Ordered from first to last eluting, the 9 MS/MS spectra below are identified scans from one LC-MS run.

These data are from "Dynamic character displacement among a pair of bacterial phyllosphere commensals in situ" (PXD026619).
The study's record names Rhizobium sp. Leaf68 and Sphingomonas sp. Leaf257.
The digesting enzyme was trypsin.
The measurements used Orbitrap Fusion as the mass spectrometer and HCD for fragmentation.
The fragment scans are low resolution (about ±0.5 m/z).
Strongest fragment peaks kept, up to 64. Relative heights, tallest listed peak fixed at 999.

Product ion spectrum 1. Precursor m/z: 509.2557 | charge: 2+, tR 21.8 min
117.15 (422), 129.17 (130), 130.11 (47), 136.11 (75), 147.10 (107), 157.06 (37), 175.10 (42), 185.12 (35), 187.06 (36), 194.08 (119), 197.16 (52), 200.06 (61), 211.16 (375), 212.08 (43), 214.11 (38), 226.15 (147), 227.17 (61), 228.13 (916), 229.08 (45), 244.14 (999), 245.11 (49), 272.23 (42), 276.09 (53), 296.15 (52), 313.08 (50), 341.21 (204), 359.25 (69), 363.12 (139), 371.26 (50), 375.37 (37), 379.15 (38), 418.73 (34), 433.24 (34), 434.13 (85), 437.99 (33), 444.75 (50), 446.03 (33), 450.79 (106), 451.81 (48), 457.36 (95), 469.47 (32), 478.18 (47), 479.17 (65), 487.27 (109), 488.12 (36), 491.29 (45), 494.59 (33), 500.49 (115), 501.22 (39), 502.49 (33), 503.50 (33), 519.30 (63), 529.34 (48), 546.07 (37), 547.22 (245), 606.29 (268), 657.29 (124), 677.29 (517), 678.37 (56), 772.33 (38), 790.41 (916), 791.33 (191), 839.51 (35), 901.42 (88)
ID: VQLASC(cam)DPK - 0.99
PTMs: carbamidomethylation on C6 | Molecular formula: C42H72N12O15S | Monoisotopic mass: 1016.4961 Da | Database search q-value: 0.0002 | Precursor neutral mass: 1016.497 Da
Fragment assignments:
y(2)	244.14
b(2)	228.13
y(7)	790.41
y(6)	677.29
b(2)-NH3	211.16
y(5)	606.29
b(3)	341.21
y(7) M+1	791.33
y(2)-H2O	226.15
y(1)-H2O	129.17
prec-H2O++	500.49
y(1)	147.10
y(8)-H2O++	450.79
y(8)-NH3	901.42
y(3)	359.25
y(4)	519.30
a(2)	200.06
y(6) M+1	678.37
y(4)-H2O	501.22
y(7)-H2O	772.33

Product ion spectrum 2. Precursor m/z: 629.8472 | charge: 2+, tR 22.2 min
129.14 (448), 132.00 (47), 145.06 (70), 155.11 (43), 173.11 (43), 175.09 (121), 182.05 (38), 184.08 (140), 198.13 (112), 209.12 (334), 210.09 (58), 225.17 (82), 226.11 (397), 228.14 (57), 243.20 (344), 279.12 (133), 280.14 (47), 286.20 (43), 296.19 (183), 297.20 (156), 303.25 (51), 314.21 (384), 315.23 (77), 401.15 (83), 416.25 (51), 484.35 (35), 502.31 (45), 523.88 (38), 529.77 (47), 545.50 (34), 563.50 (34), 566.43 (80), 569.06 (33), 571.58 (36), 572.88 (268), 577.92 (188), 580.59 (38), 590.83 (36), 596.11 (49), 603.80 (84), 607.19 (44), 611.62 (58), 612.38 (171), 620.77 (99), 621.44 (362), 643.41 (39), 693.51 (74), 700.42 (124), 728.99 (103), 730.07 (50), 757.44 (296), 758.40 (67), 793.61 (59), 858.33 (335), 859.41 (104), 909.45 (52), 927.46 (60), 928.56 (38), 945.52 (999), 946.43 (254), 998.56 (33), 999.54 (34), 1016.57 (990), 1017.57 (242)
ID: NKASTGGNLLQR - 0.99
PTMs: none | Molecular formula: C51H91N19O18 | Monoisotopic mass: 1257.6789 Da | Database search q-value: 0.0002 | Precursor neutral mass: 1257.680 Da
Fragment assignments:
y(9)	945.52
y(10)	1016.57
b(2)-NH3	226.11
b(3)	314.21
b(2)	243.20
y(8)	858.33
y(7)	757.44
y(11)++	572.88
y(9) M+1	946.43
y(10) M+1	1017.57
b(3)-H2O	296.19
y(6)	700.42
y(1)	175.09
y(8) M+1	859.41
prec-H2O++	620.77
b(4)	401.15
b(2)-H2O	225.17
y(7) M+1	758.40
y(9)-H2O	927.46
y(2)	303.25
y(3)	416.25
b(5)	502.31
y(5)	643.41
b(5)-H2O	484.35
y(10)-NH3	999.54
y(10)-H2O	998.56

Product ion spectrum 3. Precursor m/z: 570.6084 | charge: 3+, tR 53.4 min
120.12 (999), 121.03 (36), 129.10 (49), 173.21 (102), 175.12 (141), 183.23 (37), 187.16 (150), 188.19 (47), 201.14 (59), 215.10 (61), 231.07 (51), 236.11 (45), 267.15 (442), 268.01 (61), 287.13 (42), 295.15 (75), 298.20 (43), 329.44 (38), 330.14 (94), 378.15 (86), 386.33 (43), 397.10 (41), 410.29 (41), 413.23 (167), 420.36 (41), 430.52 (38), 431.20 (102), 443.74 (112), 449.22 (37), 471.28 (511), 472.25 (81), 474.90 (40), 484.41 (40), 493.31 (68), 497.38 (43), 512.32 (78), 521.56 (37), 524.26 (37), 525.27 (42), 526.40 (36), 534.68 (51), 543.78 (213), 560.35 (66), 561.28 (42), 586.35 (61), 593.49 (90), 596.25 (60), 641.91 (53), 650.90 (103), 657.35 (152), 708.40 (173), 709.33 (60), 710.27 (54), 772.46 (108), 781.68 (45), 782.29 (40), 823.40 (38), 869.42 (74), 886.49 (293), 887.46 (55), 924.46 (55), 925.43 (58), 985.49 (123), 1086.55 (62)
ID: FFDDVTVNDADPAKR - 0.99
PTMs: none | Molecular formula: C75H112N20O26 | Monoisotopic mass: 1708.8057 Da | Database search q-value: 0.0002 | Precursor neutral mass: 1708.803 Da
Fragment assignments:
Imm-F	120.12
y(4)	471.28
a(2)	267.15
y(8)	886.49
y(10)++	543.78
y(13)++	708.40
y(6)	657.35
y(1)	175.12
y(9)	985.49
y(8)++	443.74
y(7)	772.46
y(12)++	650.90
y(11)++	593.49
y(7)-NH3++ or y(7)-H2O++	378.15
y(4) M+1	472.25
b(2)	295.15
y(8)-NH3	869.42
y(9)++	493.31
y(10)	1086.55
y(5)	586.35
a(5)	596.25
y(8) M+1	887.46
y(4)++	236.11
b(4)	525.27
b(3)	410.29

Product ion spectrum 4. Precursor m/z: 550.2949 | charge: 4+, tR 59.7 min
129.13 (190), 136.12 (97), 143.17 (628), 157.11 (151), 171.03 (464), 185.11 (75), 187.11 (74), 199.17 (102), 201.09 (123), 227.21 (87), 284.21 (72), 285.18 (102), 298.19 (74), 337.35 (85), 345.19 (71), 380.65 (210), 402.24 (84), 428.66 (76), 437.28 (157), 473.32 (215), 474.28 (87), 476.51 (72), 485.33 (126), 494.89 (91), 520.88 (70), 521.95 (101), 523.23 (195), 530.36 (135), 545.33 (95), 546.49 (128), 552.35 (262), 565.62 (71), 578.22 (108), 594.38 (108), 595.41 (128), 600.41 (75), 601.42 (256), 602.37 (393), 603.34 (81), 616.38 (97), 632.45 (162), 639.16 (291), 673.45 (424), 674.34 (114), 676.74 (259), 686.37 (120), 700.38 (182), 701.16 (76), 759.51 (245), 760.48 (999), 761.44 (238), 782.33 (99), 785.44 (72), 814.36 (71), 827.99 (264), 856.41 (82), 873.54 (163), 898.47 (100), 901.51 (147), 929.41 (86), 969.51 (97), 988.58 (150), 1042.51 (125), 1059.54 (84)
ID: VAILFHSDQGAADISAEAVRK - 0.99
PTMs: none | Molecular formula: C96H156N28O31 | Monoisotopic mass: 2197.1491 Da | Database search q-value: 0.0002 | Precursor neutral mass: 2197.150 Da
Fragment assignments:
y(7)	760.48
a(2)	143.17
b(2)	171.03
y(6)	673.45
y(5)	602.37
y(16)++	827.99
y(15)++	759.51
y(7) M+1	761.44
y(4)	473.32
y(1)-H2O	129.13
y(8)	873.54
y(8)++	437.28
y(9)	988.58
y(17)++	901.51
y(10)++	530.36
y(6) M+1	674.34
y(12)++	594.38
y(2)-H2O	285.18
y(9)++	494.89
y(4) M+1	474.28
y(6)++	337.35
y(3)	402.24
y(10)	1059.54
y(5) M+1	603.34
b(3)	284.21

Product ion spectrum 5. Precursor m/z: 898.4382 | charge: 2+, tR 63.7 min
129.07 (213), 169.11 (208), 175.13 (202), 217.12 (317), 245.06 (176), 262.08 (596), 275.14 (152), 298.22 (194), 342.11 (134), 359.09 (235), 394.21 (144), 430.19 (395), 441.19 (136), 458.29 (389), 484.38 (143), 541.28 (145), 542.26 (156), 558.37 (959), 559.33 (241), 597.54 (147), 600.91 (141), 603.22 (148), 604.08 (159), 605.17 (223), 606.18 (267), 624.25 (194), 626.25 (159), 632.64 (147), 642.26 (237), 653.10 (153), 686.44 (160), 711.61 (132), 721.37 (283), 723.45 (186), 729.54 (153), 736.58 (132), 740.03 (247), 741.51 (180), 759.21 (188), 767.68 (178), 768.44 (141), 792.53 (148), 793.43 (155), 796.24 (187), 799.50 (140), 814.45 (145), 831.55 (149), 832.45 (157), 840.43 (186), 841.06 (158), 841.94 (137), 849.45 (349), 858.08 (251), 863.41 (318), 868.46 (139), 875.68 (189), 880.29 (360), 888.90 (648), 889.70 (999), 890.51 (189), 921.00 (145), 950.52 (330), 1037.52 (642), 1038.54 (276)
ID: M(ox)NPVTTVSGTAYPWGAK - 0.99
PTMs: oxidation on M1 | Molecular formula: C80H122N20O25S | Monoisotopic mass: 1794.8611 Da | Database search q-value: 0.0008 | Precursor neutral mass: 1794.862 Da
Fragment assignments:
prec-H2O++	889.70
y(5)	558.37
y(10)	1037.52
b(2)	262.08
a(4)	430.19
b(4)	458.29
y(9)	950.52
y(6)	721.37
y(10) M+1	1038.54
b(5)	559.33
b(6)-H2O	642.26
b(3)	359.09
b(2)-NH3	245.06
b(5)-NH3	542.26
y(3)	275.14
y(7)	792.53
b(5)-H2O or y(5)-NH3	541.28
b(4)-NH3	441.19
b(3)-NH3	342.11

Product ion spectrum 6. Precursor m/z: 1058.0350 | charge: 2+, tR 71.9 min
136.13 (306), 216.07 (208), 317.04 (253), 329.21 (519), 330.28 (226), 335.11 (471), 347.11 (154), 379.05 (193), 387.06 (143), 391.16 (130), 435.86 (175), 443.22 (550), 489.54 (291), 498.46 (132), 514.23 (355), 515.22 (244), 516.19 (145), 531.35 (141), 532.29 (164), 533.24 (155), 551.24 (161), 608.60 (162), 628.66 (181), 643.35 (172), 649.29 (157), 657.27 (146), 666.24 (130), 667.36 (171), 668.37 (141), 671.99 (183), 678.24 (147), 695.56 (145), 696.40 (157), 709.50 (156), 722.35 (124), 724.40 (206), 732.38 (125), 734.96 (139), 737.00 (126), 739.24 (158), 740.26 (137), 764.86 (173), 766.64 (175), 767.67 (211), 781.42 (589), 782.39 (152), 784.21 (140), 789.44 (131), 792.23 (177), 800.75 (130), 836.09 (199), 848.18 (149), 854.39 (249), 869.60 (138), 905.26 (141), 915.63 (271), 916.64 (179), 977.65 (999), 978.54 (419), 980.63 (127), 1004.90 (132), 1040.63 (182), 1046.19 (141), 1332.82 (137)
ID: NGYNTYASPGLPVGPIANPGR - 0.90
PTMs: none | Molecular formula: C94H143N27O29 | Monoisotopic mass: 2114.0545 Da | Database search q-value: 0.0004 | Precursor neutral mass: 2114.055 Da
Fragment assignments:
y(10)	977.65
y(8)	781.42
y(4)	443.22
y(3)	329.21
b(3)	335.11
y(10) M+1	978.54
y(5)	514.23
Imm-Y	136.13
y(10)++	489.54
b(3)-H2O	317.04
b(8)-NH3	854.39
y(7)	724.40
b(5)-H2O	532.29
y(8) M+1	782.39
b(7)	784.21

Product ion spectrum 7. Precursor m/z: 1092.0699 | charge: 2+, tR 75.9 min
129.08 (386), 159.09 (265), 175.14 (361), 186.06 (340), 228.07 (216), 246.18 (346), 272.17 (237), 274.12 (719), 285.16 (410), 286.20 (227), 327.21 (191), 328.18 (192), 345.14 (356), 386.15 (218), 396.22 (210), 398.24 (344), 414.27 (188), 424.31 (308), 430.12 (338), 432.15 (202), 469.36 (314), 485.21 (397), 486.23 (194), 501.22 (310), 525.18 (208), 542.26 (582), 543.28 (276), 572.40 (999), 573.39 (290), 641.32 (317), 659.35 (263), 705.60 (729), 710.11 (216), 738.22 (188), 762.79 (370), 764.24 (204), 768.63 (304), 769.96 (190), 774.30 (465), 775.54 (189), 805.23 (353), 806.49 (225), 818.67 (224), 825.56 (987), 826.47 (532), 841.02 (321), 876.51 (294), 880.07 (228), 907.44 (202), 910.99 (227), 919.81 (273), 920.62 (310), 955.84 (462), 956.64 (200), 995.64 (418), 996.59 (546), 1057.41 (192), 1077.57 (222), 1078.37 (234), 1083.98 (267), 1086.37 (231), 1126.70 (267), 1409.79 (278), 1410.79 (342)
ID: SWASAGVDPSVMGIGPVPATKR - 0.99
PTMs: none | Molecular formula: C96H155N27O29S | Monoisotopic mass: 2182.1205 Da | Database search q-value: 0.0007 | Precursor neutral mass: 2182.125 Da
Fragment assignments:
y(5)	572.40
y(8)	825.56
y(14)++	705.60
b(2)	274.12
b(6)-H2O	542.26
y(8) M+1	826.47
b(8)	774.30
y(20)++	955.84
y(10)	995.64
y(2)-H2O	285.16
b(5)-H2O	485.21
y(15)++	762.79
y(1)	175.14
b(3)	345.14
a(2)	246.18
y(17)++	841.02
b(7)-H2O	641.32
y(7)	768.63
y(18)++	876.51
y(5) M+1	573.39
y(14)	1409.79
b(6)-H2O M+1	543.28
y(11)	1126.70
Imm-W	159.09
b(7)	659.35
y(19)-H2O++	910.99
b(4)	432.15
b(3)-NH3	328.18
b(11)	1057.41
b(3)-H2O	327.21
b(4)-H2O	414.27

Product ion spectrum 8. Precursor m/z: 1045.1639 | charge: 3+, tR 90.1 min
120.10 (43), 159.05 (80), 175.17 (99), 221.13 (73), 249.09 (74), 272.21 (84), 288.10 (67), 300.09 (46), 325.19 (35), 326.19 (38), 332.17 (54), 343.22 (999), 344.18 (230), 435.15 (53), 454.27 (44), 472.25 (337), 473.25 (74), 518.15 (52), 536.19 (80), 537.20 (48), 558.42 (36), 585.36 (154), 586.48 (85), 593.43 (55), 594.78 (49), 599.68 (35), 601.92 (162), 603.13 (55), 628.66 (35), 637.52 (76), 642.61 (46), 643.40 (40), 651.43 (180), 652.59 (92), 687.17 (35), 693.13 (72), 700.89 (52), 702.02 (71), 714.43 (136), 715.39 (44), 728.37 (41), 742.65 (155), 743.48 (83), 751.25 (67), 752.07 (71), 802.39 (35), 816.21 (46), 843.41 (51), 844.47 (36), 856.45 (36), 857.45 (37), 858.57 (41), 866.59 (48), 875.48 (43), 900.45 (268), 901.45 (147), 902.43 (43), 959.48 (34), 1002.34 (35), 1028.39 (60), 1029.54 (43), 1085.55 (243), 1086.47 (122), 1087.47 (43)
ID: WLQQHYGC(cam)EVVTFTADLGQGEELEPAR - 0.99
PTMs: carbamidomethylation on C8 | Molecular formula: C138H205N37O45S | Monoisotopic mass: 3132.4611 Da | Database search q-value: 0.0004 | Precursor neutral mass: 3132.470 Da
Fragment assignments:
y(3)	343.22
y(4)	472.25
y(8)	900.45
y(10)	1085.55
b(10)++	651.43
b(9)++	601.92
y(5)	585.36
y(8) M+1	901.45
y(6)	714.43
y(10) M+1	1086.47
y(1)	175.17
a(2)	272.21
Imm-W	159.05
y(4) M+1	473.25
b(11)++	700.89
y(7)	843.41
y(4)-H2O	454.27
y(6) M+1	715.39
Imm-F	120.10
b(14)++	875.48
y(3)-NH3	326.19
b(6)	856.45
y(3)-H2O	325.19

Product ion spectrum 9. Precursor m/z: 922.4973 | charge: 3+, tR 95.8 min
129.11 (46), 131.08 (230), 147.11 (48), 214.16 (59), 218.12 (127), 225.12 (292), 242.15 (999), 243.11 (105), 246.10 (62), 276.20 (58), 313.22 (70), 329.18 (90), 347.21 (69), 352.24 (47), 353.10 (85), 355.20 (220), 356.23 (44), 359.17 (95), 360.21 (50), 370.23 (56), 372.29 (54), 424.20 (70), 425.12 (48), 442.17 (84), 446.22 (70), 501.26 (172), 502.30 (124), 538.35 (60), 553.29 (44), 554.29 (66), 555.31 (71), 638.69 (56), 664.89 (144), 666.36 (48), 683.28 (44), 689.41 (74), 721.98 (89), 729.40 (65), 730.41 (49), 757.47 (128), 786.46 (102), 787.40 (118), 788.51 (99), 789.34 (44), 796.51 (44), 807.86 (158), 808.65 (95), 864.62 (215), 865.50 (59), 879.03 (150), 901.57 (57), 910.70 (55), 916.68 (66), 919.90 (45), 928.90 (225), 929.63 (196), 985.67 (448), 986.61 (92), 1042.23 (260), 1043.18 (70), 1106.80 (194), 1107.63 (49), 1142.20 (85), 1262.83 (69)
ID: IQLQAELLELTANPDRAAEGSVVEAK - 0.99
PTMs: none | Molecular formula: C119H201N33O42 | Monoisotopic mass: 2764.4607 Da | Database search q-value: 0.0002 | Precursor neutral mass: 2764.470 Da
Fragment assignments:
b(2)	242.15
y(19)++	985.67
b(2)-NH3	225.12
y(20)++	1042.23
y(18)++	928.90
b(3)	355.20
y(17)++	864.62
y(21)++	1106.80
y(16)++	807.86
y(13)++	664.89
y(15)++	757.47
y(2)	218.12
y(3)-H2O	329.18
y(14)++	721.98
y(22)++	1142.20
y(7)	689.41
y(4)	446.22
y(24)++	1262.83
y(3)	347.21
b(5)	554.29
prec-H2O+++	916.68
a(2)	214.16
y(1)	147.11
b(6)-NH3	666.36
y(1)-H2O	129.11
b(3) M+1	356.23
b(7)	796.51
b(6)	683.28